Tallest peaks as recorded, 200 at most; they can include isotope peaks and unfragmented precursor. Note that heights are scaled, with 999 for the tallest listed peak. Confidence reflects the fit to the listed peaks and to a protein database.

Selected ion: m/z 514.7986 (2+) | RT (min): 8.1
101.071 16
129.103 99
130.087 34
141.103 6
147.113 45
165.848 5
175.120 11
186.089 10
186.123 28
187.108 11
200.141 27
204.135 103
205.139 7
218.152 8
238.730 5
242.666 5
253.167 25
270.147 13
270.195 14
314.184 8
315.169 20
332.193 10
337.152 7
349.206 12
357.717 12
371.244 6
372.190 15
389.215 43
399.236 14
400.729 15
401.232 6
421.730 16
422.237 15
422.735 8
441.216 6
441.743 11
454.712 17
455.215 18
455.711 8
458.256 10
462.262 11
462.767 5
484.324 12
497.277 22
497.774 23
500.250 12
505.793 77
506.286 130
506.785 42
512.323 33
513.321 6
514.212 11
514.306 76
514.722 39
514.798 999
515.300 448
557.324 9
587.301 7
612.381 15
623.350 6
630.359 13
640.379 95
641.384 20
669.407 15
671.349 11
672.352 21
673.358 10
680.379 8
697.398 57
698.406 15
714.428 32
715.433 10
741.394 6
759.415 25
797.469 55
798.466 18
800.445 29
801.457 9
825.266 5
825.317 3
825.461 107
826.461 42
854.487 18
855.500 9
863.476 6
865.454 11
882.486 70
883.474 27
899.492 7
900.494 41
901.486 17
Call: IRELQGQGK
Est. probability: 0.99
Next best: none close
Mods: none; Precursor mass error: +5.1 ppm; Explained intensity: 82%; Precursor neutral mass: 1027.583 Da
Marked peaks: 101.071 -> immonium Q; 129.103 -> y1-H2O+; 130.087 -> y1-NH3+; 147.113 -> y1+; 186.089 -> internal QG; 186.123 -> y2-H2O+; 187.108 -> y2-NH3+; 204.135 -> y2+; 205.139 -> y2+ iso1; 253.167 -> b2-NH3+; 270.195 -> b2+; 314.184 -> y3-H2O+; 315.169 -> y3-NH3+; 332.193 -> y3+; 349.206 -> b6++; 371.244 -> a3+; 372.190 -> y4-NH3+; 389.215 -> y4+; 399.236 -> b3+; 441.743 -> b8++; 458.256 -> y8++; 484.324 -> a4+; 500.250 -> y5-NH3+; 505.793 -> prec-H2O++; 506.286 -> prec-NH3++; 506.785 -> prec-NH3++ iso1; 512.323 -> b4+; 513.321 -> b4+ iso1; 514.798 -> prec++; 515.300 -> prec++ iso1; 612.381 -> a5+; 623.350 -> b5-NH3+; 630.359 -> y6+; 640.379 -> b5+; 641.384 -> b5+ iso1; 669.407 -> a6+; 680.379 -> b6-NH3+; 697.398 -> b6+; 698.406 -> b6+ iso1; 741.394 -> y7-H2O+; 759.415 -> y7+; 797.469 -> a7+; 798.466 -> a7+ iso1; 825.461 -> b7+; 826.461 -> b7+ iso1; 854.487 -> a8+; 865.454 -> b8-NH3+; 882.486 -> b8+

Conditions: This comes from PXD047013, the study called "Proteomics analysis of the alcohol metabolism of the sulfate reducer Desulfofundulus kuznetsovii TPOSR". The analysed material came from Desulfofundulus sp. TPOSR. Experimental condition: strain: TPOSR (DSM 110707); genome: GCF_011393055.1; material: cells; treatment: lactate (20 mM) as electron donor; time: mid-exponential phase. The proteins were cleaved with trypsin. Fragment spectra were generated by HCD and measured on Orbitrap Exploris 480.